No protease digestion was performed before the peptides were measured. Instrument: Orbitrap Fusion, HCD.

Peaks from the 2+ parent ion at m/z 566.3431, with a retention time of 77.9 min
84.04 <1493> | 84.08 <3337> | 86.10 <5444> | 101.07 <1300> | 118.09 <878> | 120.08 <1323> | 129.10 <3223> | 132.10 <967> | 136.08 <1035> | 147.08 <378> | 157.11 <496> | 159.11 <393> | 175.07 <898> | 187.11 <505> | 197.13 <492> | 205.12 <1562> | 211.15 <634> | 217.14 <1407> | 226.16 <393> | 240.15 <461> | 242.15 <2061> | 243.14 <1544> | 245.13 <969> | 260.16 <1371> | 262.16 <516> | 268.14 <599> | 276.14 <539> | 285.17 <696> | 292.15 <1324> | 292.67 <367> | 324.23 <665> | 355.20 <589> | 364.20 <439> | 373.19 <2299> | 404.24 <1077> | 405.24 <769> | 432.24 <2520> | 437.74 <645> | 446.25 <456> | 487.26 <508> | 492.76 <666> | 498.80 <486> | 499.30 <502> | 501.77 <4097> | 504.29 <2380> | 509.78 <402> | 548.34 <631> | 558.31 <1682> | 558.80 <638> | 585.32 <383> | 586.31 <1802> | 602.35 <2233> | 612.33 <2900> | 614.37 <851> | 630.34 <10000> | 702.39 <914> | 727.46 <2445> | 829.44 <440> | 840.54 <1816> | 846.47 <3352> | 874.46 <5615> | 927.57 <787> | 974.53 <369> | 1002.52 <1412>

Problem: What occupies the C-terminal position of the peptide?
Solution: The residue is valine (V).

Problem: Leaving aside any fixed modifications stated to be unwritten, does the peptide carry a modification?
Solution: No, none.

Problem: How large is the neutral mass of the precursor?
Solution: It comes to 1130.672 Da, via (m/z − 1.00728) × 2.

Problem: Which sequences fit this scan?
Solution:
#1 KQFPLIISSV | very strong

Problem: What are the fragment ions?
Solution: 84.04 is Imm-Q-NH3, 84.08 is Imm-K-NH3, 86.10 is Imm-L/I, 101.07 is Imm-Q, 118.09 is y1, 120.08 is Imm-F, 187.11 is y2-H2O, 205.12 is y2, 292.15 is y3, 405.24 is y4, 498.80 is b9-H2O++, 499.30 is b9-H2O++ isotope, 614.37 is b5, 727.46 is b6, 840.54 is b7, 927.57 is b8
Probably co-isolated: RQFPTPFQL [z=2] - 132.10 is y1, 260.16 is y2, 285.17 is b2, 432.24 is b3, 504.29 is y4, 630.34 is b5, 702.39 is y6, 874.46 is b7, 1002.52 is b8